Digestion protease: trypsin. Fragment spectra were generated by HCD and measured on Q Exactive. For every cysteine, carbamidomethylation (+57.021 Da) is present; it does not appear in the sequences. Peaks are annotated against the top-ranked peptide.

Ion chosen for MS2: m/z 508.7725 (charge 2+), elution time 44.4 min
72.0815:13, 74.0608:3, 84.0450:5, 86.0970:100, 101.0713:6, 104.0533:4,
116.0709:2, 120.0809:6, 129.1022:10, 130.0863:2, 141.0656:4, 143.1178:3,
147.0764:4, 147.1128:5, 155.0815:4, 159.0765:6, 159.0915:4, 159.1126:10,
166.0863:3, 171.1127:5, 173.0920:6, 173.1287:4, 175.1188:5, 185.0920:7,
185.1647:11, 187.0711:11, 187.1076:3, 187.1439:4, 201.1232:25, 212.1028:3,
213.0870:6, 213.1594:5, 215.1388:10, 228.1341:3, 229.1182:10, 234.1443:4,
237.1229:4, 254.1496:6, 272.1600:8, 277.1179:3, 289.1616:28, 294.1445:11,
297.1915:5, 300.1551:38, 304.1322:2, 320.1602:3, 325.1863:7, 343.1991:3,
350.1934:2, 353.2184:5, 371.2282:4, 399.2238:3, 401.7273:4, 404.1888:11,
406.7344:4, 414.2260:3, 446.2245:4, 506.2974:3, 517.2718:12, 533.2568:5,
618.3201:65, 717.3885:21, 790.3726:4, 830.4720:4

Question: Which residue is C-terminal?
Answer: R, that is, arginine.

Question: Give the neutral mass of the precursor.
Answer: 1015.530 Da [(m/z − 1.00728) × 2].

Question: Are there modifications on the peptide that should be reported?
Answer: No, there is none to report.

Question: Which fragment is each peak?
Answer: 175.1188 = y1 | 289.1616 = y3 | 404.1888 = y4 | 517.2718 = y5 | 618.3201 = y6 | 717.3885 = y7 | 830.4720 = y8 | 187.0711 = b2 | 300.1551 = b3 | 399.2238 = b4 | 350.1934 = y7-H2O++ | 406.7344 = y8-H2O++ | 159.0765 = a2 | 272.1600 = a3 | 371.2282 = a4 | 173.1287 = VT-CO internal | 185.1647 = LV-CO internal | 187.1439 = TL-CO internal | 201.1232 = VT internal | 213.1594 = LV internal | 215.1388 = TL internal | 229.1182 = DL internal | 72.0815 = immonium V | 74.0608 = immonium T | 86.0970 = immonium L/I

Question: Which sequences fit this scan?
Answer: ADLVTLDGGR, probability 0.99

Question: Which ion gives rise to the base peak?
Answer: The ion observed at m/z 86.0970 is immonium L/I. It represents the immonium ion of leucine or isoleucine.

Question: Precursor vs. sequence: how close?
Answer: Compared with the calculated m/z (508.7722), the error amounts to +0.6 ppm.

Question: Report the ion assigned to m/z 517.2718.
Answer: What appears at m/z 517.2718 is y5, namely the last 5 residues (LDGGR), charge 1+.

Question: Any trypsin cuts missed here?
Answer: There are none.